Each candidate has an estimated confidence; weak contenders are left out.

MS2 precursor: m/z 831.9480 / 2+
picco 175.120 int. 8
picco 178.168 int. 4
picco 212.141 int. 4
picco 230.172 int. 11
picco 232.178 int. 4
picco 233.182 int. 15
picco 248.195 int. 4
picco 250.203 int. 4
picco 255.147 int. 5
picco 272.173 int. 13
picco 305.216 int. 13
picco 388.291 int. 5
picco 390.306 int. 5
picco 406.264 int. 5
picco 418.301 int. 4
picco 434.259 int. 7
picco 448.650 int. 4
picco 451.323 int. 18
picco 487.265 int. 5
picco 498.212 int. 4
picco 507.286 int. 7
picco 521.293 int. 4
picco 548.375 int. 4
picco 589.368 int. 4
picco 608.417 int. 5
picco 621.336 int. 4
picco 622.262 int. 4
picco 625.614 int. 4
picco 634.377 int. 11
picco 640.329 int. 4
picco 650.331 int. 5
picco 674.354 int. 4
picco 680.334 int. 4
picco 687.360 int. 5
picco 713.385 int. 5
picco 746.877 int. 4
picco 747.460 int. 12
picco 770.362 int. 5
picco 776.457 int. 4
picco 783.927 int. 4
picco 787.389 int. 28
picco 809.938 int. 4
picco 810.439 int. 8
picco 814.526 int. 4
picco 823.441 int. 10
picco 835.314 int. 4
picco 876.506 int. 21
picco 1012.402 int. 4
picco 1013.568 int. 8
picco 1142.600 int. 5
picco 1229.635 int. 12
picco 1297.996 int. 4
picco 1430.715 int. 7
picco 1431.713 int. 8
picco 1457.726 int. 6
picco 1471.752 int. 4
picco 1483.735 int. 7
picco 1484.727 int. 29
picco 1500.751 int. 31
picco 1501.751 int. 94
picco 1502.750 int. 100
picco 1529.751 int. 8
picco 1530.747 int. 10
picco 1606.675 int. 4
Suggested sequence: [TMTpro]-ESLLEHYGGTPR - confident
Molecular formula: C67[13C]7H116N18[15N]2O23 | Mass error: +7.0 ppm | Matched intensity: 29% | Bond coverage: 9 of 11 | Neutral mass: 1661.881 Da | Order not fixed by the main ion series: G8-T10
Assigned peaks:
ion	m/z
y1	175.120
y2	272.173
y5	487.265
y6	650.331
y7	787.389
y10	1142.600
y11	1229.635
b1	434.259
b2	521.293
b3	634.377
b4	747.460
b5	876.506
b6	1013.568
b6++	507.286
y2-NH3	255.147
y7-NH3	770.362
b10-H2O++	687.360
a1	406.264
p-NH3++	823.441
intact tag	305.216

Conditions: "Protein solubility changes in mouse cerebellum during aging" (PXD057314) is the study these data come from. The sample was obtained from Mus musculus. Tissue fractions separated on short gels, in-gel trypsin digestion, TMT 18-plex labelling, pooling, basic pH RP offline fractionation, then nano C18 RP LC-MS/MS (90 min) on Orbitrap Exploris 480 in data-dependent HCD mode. Sample conditions: run type: fraction series; material: cerebellum; fraction: 64. Proteins were cut into peptides with trypsin. These are HCD spectra acquired on Orbitrap Exploris 480.